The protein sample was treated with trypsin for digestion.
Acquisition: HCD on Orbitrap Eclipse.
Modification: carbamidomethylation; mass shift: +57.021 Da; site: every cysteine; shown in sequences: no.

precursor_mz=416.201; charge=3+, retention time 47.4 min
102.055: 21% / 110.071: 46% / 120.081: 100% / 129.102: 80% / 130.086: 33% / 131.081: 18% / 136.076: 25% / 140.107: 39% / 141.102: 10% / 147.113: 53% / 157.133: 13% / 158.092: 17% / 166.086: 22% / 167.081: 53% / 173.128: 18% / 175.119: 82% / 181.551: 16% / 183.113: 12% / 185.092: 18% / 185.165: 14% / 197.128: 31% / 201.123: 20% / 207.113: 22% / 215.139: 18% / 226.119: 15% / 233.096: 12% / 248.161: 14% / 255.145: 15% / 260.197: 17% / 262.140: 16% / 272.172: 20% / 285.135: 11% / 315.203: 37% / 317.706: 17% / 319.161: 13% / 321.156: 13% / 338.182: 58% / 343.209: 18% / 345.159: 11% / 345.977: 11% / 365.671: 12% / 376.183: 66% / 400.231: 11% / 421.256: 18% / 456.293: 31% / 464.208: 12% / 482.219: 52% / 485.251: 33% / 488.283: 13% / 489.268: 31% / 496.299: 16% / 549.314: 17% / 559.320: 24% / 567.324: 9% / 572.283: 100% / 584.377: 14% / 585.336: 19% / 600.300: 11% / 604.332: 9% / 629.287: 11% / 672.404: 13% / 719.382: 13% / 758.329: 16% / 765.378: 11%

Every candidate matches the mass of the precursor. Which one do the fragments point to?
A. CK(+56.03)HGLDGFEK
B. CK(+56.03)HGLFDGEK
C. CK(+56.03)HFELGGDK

C - CK(+56.03)HFELGGDK. The b and y ions that match come to 4 for A, 4 for B and 10 for C.

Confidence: probable, 90%
Ion assignments: immonium E 102.055, immonium H 110.071, immonium F 120.081, y(1)-H2O 129.102, y(1)-NH3 130.086, y(1) 147.113, y(2) 262.140, y(3) 319.161, b(2) 345.159, y(4) 376.183, b(3)-H2O 464.208, b(3) 482.219, y(5) 489.268, y(6)-H2O 600.300, b(4) 629.287, b(5) 758.329, y(7) 765.378